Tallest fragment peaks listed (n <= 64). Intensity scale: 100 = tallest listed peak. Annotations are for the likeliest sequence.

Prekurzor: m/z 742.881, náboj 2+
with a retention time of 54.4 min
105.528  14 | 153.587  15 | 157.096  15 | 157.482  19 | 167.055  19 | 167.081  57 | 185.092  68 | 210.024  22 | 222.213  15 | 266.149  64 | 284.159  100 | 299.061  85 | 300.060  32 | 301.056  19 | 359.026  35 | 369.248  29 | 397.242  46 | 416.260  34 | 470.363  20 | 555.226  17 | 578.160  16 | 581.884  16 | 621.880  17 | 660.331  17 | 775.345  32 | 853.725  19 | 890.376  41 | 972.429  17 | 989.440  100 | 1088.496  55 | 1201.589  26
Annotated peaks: b3 at 284.159; y8 at 989.440; b2 at 185.092; b3-H2O at 266.149; b2-H2O at 167.081; y9 at 1088.496; b4 at 397.242; y7 at 890.376; y3 at 416.260; y6 at 775.345; a4 at 369.248; y10 at 1201.589; y8-NH3 at 972.429; y5 at 660.331; a2 at 157.096
Proposed peptide: PSVLVVDDEDQIR (99%)
Mods: none
Formula: C63H105N17O24
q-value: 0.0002
Species: Nitrospira moscoviensis

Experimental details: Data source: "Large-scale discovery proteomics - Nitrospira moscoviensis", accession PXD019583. Source organism: Nitrospira moscoviensis. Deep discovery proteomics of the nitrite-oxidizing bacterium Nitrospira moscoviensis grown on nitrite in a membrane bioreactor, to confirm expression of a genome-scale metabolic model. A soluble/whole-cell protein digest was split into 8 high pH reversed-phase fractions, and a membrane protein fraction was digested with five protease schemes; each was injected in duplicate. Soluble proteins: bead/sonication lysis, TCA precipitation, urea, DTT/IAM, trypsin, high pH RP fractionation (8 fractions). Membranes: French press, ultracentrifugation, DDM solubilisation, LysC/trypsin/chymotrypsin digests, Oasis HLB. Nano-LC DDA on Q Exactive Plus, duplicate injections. Sample conditions: run type: fraction series; strain: M-1; genome: NZ_CP011801.1; material: cells; medium: NOB mineral salts medium with nitrite; setting: membrane bioreactor, steady state; extract: soluble protein fraction, high pH reversed-phase fractionated; fraction: high pH fraction 2. The enzyme used for digestion was trypsin.